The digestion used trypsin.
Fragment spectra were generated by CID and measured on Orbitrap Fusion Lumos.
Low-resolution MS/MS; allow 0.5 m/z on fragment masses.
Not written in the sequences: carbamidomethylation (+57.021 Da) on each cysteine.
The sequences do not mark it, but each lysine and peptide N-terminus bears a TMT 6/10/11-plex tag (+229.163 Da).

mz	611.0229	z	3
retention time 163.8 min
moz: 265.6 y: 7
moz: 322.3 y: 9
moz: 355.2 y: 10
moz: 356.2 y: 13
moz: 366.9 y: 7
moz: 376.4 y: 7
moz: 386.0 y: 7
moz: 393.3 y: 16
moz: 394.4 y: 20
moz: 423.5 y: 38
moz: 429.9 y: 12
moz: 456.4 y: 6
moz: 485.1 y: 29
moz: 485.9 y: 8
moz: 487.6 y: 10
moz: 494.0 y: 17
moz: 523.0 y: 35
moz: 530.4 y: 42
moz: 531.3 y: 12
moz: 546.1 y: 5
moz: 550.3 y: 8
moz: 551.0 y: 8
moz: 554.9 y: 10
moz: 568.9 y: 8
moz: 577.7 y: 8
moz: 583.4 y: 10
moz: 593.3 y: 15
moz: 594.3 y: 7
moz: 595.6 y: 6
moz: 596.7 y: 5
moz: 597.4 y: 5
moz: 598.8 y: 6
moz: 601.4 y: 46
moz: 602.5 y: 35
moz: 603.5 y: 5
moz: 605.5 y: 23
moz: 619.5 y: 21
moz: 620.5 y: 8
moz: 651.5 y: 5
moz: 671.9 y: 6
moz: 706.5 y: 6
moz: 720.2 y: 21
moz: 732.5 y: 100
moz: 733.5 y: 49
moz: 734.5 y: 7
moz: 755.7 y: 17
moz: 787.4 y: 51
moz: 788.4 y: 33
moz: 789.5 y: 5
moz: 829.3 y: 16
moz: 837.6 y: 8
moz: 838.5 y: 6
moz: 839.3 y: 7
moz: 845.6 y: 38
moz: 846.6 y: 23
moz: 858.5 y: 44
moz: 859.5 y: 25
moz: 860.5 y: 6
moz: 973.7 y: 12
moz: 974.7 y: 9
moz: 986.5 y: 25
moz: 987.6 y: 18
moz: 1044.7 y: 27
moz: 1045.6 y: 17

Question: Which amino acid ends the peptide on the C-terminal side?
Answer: Arginine (R).

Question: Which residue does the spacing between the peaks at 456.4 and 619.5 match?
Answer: It works out to 163.1, which fits tyrosine (Y) (residue mass 163.1).

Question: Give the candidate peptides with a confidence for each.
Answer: ILYLIQAWAHAFR, 99%

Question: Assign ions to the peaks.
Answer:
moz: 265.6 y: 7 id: y(4)(2+)
moz: 322.3 y: 9 id: y(2)
moz: 355.2 y: 10 id: none
moz: 356.2 y: 13 id: none
moz: 366.9 y: 7 id: none
moz: 376.4 y: 7 id: none
moz: 386.0 y: 7 id: none
moz: 393.3 y: 16 id: y(3)
moz: 394.4 y: 20 id: y(6)(2+)
moz: 423.5 y: 38 id: b(5)(2+)
moz: 429.9 y: 12 id: y(7)(2+)
moz: 456.4 y: 6 id: b(2)
moz: 485.1 y: 29 id: none
moz: 485.9 y: 8 id: none
moz: 487.6 y: 10 id: b(6)(2+)
moz: 494.0 y: 17 id: y(8)(2+)
moz: 523.0 y: 35 id: b(7)(2+)
moz: 530.4 y: 42 id: y(4)
moz: 531.3 y: 12 id: y(4) iso1
moz: 546.1 y: 5 id: none
moz: 550.3 y: 8 id: y(9)(2+)
moz: 551.0 y: 8 id: none
moz: 554.9 y: 10 id: none
moz: 568.9 y: 8 id: none
moz: 577.7 y: 8 id: none
moz: 583.4 y: 10 id: y(5)-H2O
moz: 593.3 y: 15 id: none
moz: 594.3 y: 7 id: none
moz: 595.6 y: 6 id: none
moz: 596.7 y: 5 id: none
moz: 597.4 y: 5 id: none
moz: 598.8 y: 6 id: none
moz: 601.4 y: 46 id: y(5)
moz: 602.5 y: 35 id: none
moz: 603.5 y: 5 id: none
moz: 605.5 y: 23 id: none
moz: 619.5 y: 21 id: b(3)
moz: 620.5 y: 8 id: b(3) iso1
moz: 651.5 y: 5 id: b(9)(2+)
moz: 671.9 y: 6 id: none
moz: 706.5 y: 6 id: none
moz: 720.2 y: 21 id: b(10)(2+)
moz: 732.5 y: 100 id: b(4)
moz: 733.5 y: 49 id: b(4) iso1
moz: 734.5 y: 7 id: none
moz: 755.7 y: 17 id: b(11)(2+)
moz: 787.4 y: 51 id: y(6)
moz: 788.4 y: 33 id: y(6) iso1
moz: 789.5 y: 5 id: none
moz: 829.3 y: 16 id: b(12)(2+)
moz: 837.6 y: 8 id: none
moz: 838.5 y: 6 id: none
moz: 839.3 y: 7 id: none
moz: 845.6 y: 38 id: b(5)
moz: 846.6 y: 23 id: b(5) iso1
moz: 858.5 y: 44 id: y(7)
moz: 859.5 y: 25 id: y(7) iso1
moz: 860.5 y: 6 id: none
moz: 973.7 y: 12 id: b(6)
moz: 974.7 y: 9 id: b(6) iso1
moz: 986.5 y: 25 id: y(8)
moz: 987.6 y: 18 id: y(8) iso1
moz: 1044.7 y: 27 id: b(7)
moz: 1045.6 y: 17 id: b(7) iso1

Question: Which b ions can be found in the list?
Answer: b2, b3, b4, b5, b6, b7, b9, b10, b11 and b12.

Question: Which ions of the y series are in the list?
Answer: y2, y3, y4, y5, y6, y7, y8 and y9.

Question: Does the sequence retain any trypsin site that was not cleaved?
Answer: No.

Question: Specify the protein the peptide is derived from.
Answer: Hepatocyte growth factor-regulated tyrosine kinase substrate (HGS, O14964), residues 108 to 120.